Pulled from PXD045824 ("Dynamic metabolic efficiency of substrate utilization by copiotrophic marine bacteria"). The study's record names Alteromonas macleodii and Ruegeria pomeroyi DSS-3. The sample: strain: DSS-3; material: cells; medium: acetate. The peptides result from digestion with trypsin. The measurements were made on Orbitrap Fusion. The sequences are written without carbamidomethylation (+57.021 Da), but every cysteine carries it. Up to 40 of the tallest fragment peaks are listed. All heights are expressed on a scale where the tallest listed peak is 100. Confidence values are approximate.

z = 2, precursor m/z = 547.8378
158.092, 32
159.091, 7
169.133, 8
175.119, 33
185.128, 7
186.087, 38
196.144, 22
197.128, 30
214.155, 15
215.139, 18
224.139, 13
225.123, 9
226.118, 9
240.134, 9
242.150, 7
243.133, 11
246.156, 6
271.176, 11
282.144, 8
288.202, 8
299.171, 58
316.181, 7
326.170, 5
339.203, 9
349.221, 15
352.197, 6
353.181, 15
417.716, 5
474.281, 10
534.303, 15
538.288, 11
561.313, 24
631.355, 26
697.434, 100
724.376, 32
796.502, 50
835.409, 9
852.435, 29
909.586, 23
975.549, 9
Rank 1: NAIVPQLLAR
How sure: 0.99
Competing matches: none close
Chemical formula: C49H87N15O13 | Calculated mass: 1093.6608 Da | Precursor mass error: +0.2 ppm | Source protein: C4-dicarboxylate transport sensor protein DctB (SPO1891, Q5LS77) | Location: 75-84 | Species: Ruegeria pomeroyi | Measured neutral mass: 1093.661 Da | Residues the ladder does not order: N1-A2, P5-L8
Peaks accounted for: a2 at 158.092, VP-CO internal at 169.133, y1 at 175.119, AI internal at 185.128, b2 at 186.087, VP internal at 197.128, QL-CO internal at 214.155, PQ internal at 226.118, QL internal at 242.150, y2 at 246.156, a3 at 271.176, b3-NH3 at 282.144, b3 at 299.171, PQL internal at 339.203, y6^2+ at 349.221, y6 at 697.434, y7 at 796.502, y8 at 909.586